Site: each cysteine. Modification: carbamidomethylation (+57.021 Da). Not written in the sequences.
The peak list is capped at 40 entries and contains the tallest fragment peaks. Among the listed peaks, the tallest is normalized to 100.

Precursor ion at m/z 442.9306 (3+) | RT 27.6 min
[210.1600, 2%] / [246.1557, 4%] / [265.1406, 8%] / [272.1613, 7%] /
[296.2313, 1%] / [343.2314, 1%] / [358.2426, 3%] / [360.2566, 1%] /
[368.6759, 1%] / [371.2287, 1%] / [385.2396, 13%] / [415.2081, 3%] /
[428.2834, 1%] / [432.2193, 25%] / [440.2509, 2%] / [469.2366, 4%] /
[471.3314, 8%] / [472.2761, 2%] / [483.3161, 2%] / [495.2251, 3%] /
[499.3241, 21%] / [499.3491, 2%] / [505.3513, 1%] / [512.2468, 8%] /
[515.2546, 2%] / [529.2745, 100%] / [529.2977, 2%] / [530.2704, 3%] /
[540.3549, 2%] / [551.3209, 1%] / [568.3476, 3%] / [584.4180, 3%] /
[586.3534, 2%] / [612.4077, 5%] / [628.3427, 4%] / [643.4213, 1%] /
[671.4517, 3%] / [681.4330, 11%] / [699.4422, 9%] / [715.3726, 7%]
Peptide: KVSAIISVPGEAR - 0.99
Mods: none | Molecular formula: C58H103N17O18 | Mass error: +2.5 ppm | Bonds covered: 6 of 12 | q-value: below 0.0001 | Protein match: Excinuclease ABC subunit A (BruAb1_0841, Q57DS6) | Protein positions: 95-107 | Residues the ladder does not order: K1-I5, G10-E11, A12-R13
Peak annotations:
* 246.1557 = y2
* 432.2193 = y4
* 529.2745 = y5
* 265.1406 = y5++
* 628.3427 = y6
* 715.3726 = y7
* 499.3241 = b5
* 612.4077 = b6
* 699.4422 = b7
* 512.2468 = y5-NH3
* 210.1600 = b2-H2O
* 681.4330 = b7-H2O
* 471.3314 = a5
* 272.1613 = int. SAI
* 371.2287 = int. VSAI

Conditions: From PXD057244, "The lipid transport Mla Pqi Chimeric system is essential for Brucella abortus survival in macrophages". The material is from Brucella abortus. Sample conditions: material: cell lysate; extract: Strep-tag affinity pull-down of MpcA (MagStrep XT beads). Enzyme used for proteolysis: trypsin. Recorded on timsTOF Pro.